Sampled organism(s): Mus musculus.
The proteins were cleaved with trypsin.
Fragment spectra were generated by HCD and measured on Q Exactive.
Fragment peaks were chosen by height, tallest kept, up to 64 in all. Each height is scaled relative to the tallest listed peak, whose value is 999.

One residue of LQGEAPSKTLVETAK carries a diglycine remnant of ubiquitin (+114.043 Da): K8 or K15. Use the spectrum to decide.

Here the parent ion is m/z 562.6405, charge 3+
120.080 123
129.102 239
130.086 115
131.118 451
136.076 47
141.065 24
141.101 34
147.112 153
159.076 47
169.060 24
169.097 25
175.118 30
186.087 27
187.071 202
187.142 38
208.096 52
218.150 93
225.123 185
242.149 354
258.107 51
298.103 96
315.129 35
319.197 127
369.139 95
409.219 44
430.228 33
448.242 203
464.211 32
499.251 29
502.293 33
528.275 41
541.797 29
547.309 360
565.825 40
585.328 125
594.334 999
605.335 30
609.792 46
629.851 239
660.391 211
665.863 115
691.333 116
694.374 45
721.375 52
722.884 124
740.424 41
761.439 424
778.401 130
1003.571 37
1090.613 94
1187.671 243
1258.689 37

It is K8, and not K15, that fits y5 at 547.309, y6 at 660.391 and y7 at 761.439. The site of modification is K8; the peptide is LQGEAPSK(gg)TLVETAK.

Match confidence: very high
Labelled peaks: 594.334 = y10++, 761.439 = y7, 547.309 = y5, 242.149 = b2, 1187.671 = y10, 629.851 = y11++, 129.102 = y1-H2O, 660.391 = y6, 448.242 = y4, 187.071 = int GE, 225.123 = b2-NH3, 147.112 = y1, 778.401 = y14-NH3++, 319.197 = y3, 585.328 = y10-H2O++, 722.884 = y13++, 130.086 = y1-NH3, 1090.613 = y9, 218.150 = y2, 258.107 = int GEA, 159.076 = int GE-CO, 694.374 = y12++, 740.424 = int PSK(gg)TLV, 528.275 = int PSK(gg)T, 1258.689 = y11, 1003.571 = y8, 315.129 = int QGE, 141.101 = int AP-CO, 502.293 = y8++, 430.228 = y4-H2O, 499.251 = b5, 186.087 = int QG, 169.097 = int AP, 169.060 = int GE-H2O